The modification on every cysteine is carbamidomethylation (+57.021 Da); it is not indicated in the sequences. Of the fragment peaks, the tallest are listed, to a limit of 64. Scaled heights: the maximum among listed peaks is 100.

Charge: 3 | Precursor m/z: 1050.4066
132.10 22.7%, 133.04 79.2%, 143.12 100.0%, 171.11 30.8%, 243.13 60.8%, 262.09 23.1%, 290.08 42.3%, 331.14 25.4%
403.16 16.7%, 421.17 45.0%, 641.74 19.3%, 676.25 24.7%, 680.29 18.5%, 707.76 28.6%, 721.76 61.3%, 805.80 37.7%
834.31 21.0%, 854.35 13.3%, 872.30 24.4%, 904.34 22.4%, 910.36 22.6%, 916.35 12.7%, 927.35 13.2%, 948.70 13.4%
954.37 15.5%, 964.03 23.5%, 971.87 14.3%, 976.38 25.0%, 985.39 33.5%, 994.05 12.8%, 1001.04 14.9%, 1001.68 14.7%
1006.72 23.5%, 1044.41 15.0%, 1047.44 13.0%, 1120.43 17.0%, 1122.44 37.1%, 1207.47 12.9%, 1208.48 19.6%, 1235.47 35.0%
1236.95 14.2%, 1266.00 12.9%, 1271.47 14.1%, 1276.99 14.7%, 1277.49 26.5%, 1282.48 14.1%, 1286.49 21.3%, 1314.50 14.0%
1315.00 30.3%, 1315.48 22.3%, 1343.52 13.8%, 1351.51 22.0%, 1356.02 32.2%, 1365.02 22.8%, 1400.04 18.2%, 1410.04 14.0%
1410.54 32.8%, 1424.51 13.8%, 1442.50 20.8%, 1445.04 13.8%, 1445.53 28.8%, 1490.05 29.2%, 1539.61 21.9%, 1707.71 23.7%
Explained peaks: y1 (132.10) | immonium C(cam) (133.04) | a2 (143.12) | b2 (171.11) | y2-H2O (243.13) | internal-TC (262.09) | internal-CE (290.08) | b3 (331.14) | y3-H2O (403.16) | y3 (421.17) | b10++ (641.74) | y6 (680.29) | b11++ (721.76) | b13++ (805.80) | b14++ (834.31) | y15++ (854.35) | b7 (872.30) | b16++ (971.87) | b8 (985.39) | parent-H2O+++ (1044.41) | y9 (1047.44) | b18++ (1120.43) | b9 (1122.44) | y10 (1207.47) | b20++ (1235.47) | b21-H2O++ (1276.99) | b21-NH3++ (1277.49) | b10 (1282.48) | b22++ (1314.50) | b22++ isotope (1315.00) | b23-H2O++ (1356.02) | b23++ (1365.02) | y23++ (1410.04) | y23++ isotope (1410.54) | b11-H2O (1424.51) | b11 (1442.50) | b24++ (1445.04) | b24++ isotope (1445.53) | y24++ (1490.05) | y13 (1539.61) | y15 (1707.71)
Interpretation: AVCCEDHIHCCPAGFQCHTETGTCEL
P(correct): 0.99
Other contenders: nothing close
Modified residues: only the fixed ones | Precursor mass error: -1.4 ppm | Explained intensity: 73% | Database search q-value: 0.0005 | From protein: Progranulin (Grn, P23785) | Position in protein: 309-334 | Taxon: Rattus norvegicus | Observed mass: 3148.198 Da | Specificity: one end was not made by the enzyme | Order not shown by the fragments: A1-V2, C4-H7, P12-A13, F15-Q16, T19-E20, T21-G22

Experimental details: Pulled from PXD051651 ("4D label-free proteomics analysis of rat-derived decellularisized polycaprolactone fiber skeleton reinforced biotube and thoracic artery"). This one is from Rattus norvegicus. Sample conditions: material: decellularized polycaprolactone fiber reinforced biotube. The enzyme used for digestion was trypsin. Fragmentation was carried out by HCD, with Orbitrap Fusion as the instrument.